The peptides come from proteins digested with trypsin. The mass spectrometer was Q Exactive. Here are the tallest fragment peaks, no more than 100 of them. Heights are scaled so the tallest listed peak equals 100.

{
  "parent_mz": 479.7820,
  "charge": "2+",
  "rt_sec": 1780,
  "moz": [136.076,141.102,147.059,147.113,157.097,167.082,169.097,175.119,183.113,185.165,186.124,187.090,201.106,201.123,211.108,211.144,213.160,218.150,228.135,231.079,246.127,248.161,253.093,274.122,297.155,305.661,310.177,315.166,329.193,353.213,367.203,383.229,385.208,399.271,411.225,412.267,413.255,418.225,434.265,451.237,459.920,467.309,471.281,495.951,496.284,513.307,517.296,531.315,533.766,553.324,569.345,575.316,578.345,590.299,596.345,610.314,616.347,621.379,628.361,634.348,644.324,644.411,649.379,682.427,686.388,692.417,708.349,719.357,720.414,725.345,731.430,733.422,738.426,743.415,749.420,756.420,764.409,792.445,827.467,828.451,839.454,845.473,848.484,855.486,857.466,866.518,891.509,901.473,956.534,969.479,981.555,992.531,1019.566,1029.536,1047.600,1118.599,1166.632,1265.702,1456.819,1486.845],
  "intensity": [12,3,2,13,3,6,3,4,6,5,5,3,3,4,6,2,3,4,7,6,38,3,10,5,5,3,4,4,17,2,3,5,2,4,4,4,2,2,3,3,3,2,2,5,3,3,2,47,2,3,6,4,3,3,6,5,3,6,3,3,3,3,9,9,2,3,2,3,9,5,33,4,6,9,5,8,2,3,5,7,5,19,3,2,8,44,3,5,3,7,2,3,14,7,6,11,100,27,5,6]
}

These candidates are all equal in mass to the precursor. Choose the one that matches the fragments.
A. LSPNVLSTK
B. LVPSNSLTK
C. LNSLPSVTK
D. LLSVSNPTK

Which one? C, LNSLPSVTK.

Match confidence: very high
Annotated peaks:
ion	m/z
y5	531.32
y7	731.43
y8	845.47
y1	147.11
b2	228.14
y8-NH3	828.45
b2-NH3	211.11
y8-H2O	827.47
b3-H2O	297.16
b4-NH3	411.23
b3	315.17
y2	248.16
y5-H2O	513.31
y4	434.27
int. SLPS	385.21